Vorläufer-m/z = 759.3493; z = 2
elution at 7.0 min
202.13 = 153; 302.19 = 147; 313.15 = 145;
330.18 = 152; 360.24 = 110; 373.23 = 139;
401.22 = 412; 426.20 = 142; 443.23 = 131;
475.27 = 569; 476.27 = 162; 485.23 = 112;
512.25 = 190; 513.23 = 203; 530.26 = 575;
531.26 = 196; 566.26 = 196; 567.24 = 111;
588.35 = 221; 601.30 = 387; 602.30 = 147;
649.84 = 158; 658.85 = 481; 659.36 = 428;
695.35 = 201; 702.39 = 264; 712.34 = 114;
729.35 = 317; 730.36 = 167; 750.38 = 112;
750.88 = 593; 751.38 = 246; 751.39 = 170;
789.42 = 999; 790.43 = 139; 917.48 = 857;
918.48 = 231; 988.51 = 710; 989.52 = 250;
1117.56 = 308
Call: SNQAEAQSNIDQGR
Confidence: very high, 99%
Mods: none | Formula: C58H96N22O26 | Matched intensity: 79% | Bond coverage: 10 of 13 | From protein: Structural maintenance of chromosomes protein 6 (SMC6, Q12749) | Protein positions: 398-411 | Observed mass: 1516.684 Da
Fragment annotation:
202.13 b(2)
302.19 a(3)
313.15 b(3)-NH3
330.18 b(3)
360.24 y(3)
373.23 a(4)
401.22 b(4)
475.27 y(4)
476.27 y(4) M+1
512.25 b(5)-H2O
513.23 b(5)-NH3
530.26 b(5)
531.26 b(5) M+1
588.35 y(5)
601.30 b(6)
602.30 b(6) M+1
649.84 y(12)-H2O++
658.85 y(12)++
702.39 y(6)
712.34 b(7)-NH3
729.35 b(7)
730.36 b(7) M+1
750.38 precursor-H2O++
789.42 y(7)
790.43 y(7) M+1
917.48 y(8)
918.48 y(8) M+1
988.51 y(9)
989.52 y(9) M+1
1117.56 y(10)

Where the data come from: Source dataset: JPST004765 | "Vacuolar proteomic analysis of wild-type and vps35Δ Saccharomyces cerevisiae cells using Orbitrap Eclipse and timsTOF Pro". Sample origin: Saccharomyces cerevisiae. The sample: strain: BY4741; material: isolated vacuoles; genotype: vps35 deletion; time: stationary phase. Protein digestion was performed with trypsin. Fragment tolerance: 0.5 m/z.